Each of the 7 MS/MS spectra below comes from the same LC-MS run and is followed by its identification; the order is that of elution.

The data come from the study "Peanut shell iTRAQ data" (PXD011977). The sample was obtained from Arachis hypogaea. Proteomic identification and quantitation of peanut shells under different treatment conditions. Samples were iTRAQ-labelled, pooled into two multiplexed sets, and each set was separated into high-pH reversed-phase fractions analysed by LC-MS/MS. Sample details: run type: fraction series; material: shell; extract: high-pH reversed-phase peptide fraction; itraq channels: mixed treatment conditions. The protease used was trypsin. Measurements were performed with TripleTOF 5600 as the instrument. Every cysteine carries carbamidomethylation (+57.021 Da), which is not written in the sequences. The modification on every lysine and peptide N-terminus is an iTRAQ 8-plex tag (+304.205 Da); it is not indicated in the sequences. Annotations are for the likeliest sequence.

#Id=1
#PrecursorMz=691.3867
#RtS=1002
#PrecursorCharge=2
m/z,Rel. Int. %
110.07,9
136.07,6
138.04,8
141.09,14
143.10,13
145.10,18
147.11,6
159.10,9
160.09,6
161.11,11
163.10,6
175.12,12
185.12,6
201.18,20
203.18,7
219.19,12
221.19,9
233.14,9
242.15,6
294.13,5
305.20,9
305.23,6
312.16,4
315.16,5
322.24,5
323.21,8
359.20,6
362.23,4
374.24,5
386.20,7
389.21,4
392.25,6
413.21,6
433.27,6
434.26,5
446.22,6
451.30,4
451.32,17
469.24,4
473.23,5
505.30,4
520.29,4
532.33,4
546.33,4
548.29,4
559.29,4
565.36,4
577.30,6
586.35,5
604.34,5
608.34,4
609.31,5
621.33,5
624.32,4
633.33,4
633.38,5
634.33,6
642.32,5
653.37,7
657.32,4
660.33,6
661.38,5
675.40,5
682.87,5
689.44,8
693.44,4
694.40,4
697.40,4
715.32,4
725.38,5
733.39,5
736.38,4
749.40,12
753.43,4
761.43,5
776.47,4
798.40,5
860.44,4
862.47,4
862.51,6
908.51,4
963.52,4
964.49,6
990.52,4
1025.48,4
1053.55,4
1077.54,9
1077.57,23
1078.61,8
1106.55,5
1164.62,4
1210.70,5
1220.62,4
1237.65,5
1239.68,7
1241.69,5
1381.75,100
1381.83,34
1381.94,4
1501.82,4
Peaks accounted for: [(175.12, "y(1) +R"), (621.33, "y(5)"), (749.40, "y(6) +Q"), (862.47, "y(7) +I"), (990.52, "y(8) +Q"), (392.25, "b(1) +S"), (520.29, "b(2) +Q"), (633.38, "b(3) +I"), (761.43, "b(4) +Q"), (908.51, "b(5) +F"), (1078.61, "b(7) +AV"), (386.20, "y(3)-17"), (682.87, "parent-17^2+"), (1381.75, "parent")]
Top hit: SQIQFAVER (prob. 90%)
Error: -5.8 ppm
Share of listed intensity explained: 24%

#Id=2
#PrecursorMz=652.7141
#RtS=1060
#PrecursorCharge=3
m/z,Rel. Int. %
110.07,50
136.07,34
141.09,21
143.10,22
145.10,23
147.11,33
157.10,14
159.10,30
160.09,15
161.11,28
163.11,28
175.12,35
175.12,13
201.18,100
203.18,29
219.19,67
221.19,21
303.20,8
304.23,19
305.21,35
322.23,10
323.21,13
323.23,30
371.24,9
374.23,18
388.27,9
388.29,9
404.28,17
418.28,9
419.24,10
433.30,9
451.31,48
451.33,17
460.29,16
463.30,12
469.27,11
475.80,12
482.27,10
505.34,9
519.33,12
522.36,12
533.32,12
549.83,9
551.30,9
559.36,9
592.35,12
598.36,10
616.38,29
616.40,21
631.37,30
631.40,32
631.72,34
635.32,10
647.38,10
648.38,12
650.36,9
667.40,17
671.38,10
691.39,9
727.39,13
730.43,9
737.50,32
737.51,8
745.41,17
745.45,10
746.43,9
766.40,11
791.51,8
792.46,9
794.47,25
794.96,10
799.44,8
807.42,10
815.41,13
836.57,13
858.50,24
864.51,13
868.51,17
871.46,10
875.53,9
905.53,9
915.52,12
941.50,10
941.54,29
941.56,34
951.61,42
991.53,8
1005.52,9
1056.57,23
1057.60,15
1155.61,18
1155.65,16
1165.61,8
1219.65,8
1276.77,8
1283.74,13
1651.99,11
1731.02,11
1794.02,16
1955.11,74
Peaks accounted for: [(175.12, "y(1) +R"), (460.29, "y(4) +SVV"), (559.36, "y(5) +V"), (616.38, "y(6) +G"), (745.41, "y(7) +E"), (858.50, "y(8) +L"), (1005.52, "y(9) +M[+15.9949]"), (1219.65, "y(11) +VD"), (737.51, "b(1) +K"), (836.57, "b(2) +V"), (951.61, "b(3) +D"), (549.83, "b(4)^2+ +M[+15.9949]"), (792.46, "b(9)^2+"), (598.36, "y(6)-18"), (941.54, "y(9)-64"), (1056.57, "y(10)-64"), (1276.77, "b(6)-64")]
Top hit: KVDM[+15.9949]LEGVSVVR (prob. 90%)
Error: -6.7 ppm
Share of listed intensity explained: 16%

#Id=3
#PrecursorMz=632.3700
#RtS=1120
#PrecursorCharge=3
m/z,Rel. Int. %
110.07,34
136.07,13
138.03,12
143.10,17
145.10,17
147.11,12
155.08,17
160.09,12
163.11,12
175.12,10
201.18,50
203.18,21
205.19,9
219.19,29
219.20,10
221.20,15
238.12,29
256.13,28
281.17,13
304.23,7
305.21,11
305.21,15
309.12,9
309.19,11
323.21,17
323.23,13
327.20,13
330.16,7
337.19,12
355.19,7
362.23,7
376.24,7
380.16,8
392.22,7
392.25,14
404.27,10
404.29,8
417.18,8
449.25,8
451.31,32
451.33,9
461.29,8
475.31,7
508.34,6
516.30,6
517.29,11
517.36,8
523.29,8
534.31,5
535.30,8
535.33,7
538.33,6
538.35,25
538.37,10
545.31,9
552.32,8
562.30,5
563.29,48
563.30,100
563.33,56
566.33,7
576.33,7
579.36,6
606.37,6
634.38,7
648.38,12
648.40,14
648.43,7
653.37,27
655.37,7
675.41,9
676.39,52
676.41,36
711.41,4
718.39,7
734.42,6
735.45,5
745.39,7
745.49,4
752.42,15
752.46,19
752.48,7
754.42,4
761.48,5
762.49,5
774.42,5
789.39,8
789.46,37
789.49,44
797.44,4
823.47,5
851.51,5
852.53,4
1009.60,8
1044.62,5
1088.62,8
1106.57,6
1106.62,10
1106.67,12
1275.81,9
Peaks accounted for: [(451.31, "y(1) +K"), (538.35, "y(2) +S"), (653.37, "y(3) +D"), (752.46, "y(4) +V"), (851.51, "y(5) +V"), (1009.60, "y(7) +GT"), (1106.62, "y(8) +P"), (752.42, "y(12)^2+"), (392.25, "b(1) +S"), (563.30, "b(3) +GN"), (676.39, "b(4) +I"), (789.49, "b(5) +L"), (734.42, "y(4)-18"), (1088.62, "y(8)-18"), (545.31, "b(3)-18"), (535.30, "a(3)"), (761.48, "a(5)"), (305.21, "tag ion")]
Top hit: SGNILPGTVVDSK (prob. 99%)
Error: -5.4 ppm
Share of listed intensity explained: 29%

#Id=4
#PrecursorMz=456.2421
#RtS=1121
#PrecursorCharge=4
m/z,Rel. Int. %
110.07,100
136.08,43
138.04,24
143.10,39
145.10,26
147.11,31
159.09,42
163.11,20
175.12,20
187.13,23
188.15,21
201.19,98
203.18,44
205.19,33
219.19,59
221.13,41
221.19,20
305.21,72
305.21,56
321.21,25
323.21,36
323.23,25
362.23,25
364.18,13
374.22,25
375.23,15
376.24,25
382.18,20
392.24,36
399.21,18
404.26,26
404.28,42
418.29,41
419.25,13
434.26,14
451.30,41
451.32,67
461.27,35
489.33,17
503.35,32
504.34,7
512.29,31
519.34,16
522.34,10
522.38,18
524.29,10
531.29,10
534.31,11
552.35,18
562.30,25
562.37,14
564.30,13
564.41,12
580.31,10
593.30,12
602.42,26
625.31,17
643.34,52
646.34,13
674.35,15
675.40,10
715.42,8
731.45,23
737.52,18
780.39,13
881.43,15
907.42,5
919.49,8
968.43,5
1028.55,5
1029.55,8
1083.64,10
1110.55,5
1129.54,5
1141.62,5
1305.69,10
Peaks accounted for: [(175.12, "y(1) +R"), (399.21, "y(3) +HS"), (512.29, "y(4) +L"), (643.34, "y(5) +M"), (780.39, "y(6) +H"), (881.43, "y(7) +T"), (1129.54, "y(9) +TF"), (392.24, "b(1) +S"), (580.31, "b(3) +ST"), (382.18, "y(3)-17"), (625.31, "y(5)-18"), (461.27, "b(2)-18"), (562.30, "b(3)-18"), (675.40, "b(4)-18"), (110.07, "Imm-H"), (305.21, "tag ion")]
Top hit: SSTLTFTHMLHSR (prob. 99%)
Error: -6.4 ppm
Share of listed intensity explained: 24%

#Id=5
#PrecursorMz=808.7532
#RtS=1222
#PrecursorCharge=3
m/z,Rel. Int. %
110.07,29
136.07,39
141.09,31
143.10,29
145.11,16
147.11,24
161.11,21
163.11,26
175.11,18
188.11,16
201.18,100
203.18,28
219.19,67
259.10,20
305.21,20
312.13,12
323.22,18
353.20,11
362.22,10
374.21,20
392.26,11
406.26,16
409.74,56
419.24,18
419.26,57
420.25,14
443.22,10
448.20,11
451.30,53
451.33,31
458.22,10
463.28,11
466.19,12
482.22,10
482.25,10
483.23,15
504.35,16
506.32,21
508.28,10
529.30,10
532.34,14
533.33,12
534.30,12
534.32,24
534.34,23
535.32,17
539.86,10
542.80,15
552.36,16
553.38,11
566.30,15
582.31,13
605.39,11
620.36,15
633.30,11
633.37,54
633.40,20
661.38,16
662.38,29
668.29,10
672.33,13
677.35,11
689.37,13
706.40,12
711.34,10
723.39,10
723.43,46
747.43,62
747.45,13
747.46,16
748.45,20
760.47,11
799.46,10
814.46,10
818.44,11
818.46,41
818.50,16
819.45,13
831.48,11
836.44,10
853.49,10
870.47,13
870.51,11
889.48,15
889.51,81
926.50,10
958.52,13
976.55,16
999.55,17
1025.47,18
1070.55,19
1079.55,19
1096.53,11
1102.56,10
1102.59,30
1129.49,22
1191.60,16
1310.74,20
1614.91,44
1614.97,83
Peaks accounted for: [(451.33, "y(1) +K"), (552.36, "y(2) +T"), (723.43, "y(4) +GN"), (362.22, "y(4)^2+"), (870.51, "y(5) +F"), (999.55, "y(6) +E"), (406.26, "b(1) +T"), (463.28, "b(2) +G"), (534.32, "b(3) +A"), (633.40, "b(4) +V"), (747.43, "b(5) +N"), (818.46, "b(6) +A"), (889.51, "b(7) +A"), (976.55, "b(8) +S"), (706.40, "y(4)-17"), (853.49, "y(5)-17"), (958.52, "b(8)-18"), (1102.59, "b(10)-18"), (506.32, "a(3)"), (136.07, "Imm-Y"), (305.21, "tag ion")]
Top hit: TGAVNAASGSAYAEFGNTK (prob. 99%)
Error: -6.8 ppm
Share of listed intensity explained: 26%

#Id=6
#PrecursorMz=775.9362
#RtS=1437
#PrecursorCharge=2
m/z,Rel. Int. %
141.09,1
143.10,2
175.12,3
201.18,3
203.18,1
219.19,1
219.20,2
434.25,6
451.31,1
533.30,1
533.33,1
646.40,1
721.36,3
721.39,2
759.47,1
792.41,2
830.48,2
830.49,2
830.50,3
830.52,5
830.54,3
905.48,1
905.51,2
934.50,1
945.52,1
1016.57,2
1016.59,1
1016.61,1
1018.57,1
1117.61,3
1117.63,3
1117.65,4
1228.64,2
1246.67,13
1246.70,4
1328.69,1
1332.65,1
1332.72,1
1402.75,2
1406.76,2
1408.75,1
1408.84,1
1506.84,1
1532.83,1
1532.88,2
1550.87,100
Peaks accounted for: [(175.12, "y(1) +R"), (533.30, "y(5)"), (646.40, "y(6) +I"), (759.47, "y(7) +L"), (830.50, "y(8) +A"), (945.52, "y(9) +D"), (1016.57, "y(10) +A"), (1117.63, "y(11) +T"), (434.25, "b(1) +E"), (721.36, "b(4) +TAD"), (792.41, "b(5) +A"), (905.48, "b(6) +L"), (1018.57, "b(7) +I"), (1550.87, "parent")]
Top hit: ETADALISTGLR (prob. 90%)
Error: -2.6 ppm
Share of listed intensity explained: 64%
Species: Arachis hypogaea

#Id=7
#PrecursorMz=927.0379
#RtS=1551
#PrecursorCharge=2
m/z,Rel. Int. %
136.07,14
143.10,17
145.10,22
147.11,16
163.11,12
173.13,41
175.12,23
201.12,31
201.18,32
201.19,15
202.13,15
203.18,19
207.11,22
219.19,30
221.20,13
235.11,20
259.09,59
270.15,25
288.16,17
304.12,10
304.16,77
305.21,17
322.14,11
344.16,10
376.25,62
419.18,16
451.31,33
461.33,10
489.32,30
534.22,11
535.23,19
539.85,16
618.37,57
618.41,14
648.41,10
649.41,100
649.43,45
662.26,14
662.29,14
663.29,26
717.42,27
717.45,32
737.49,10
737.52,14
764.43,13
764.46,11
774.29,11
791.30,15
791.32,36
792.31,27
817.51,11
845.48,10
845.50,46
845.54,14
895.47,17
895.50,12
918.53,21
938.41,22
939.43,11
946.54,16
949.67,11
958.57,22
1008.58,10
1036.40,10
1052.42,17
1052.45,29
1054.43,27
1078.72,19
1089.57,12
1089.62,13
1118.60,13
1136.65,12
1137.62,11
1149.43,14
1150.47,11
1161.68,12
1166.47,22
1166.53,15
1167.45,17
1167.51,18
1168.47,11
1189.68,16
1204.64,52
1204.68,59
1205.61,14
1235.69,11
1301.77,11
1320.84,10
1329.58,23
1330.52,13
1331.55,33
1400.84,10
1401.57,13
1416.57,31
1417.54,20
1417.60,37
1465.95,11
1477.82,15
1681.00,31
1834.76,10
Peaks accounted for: [(451.31, "y(1) +K"), (649.41, "y(3) +PT"), (764.43, "y(4) +D"), (895.50, "y(5) +M"), (1008.58, "y(6) +I"), (1235.69, "y(8) +VQ"), (1477.82, "y(10) +LE"), (376.25, "b(1) +A"), (489.32, "b(2) +L"), (618.37, "b(3) +E"), (717.45, "b(4) +V"), (845.50, "b(5) +Q"), (958.57, "b(6) +I"), (1089.62, "b(7) +M"), (1204.64, "b(8) +D"), (1118.60, "y(7)-18"), (461.33, "a(2)"), (918.53, "parent-17^2+")]
Top hit: ALEVQIMDPTK (prob. 99%)
Error: +1.2 ppm
Share of listed intensity explained: 26%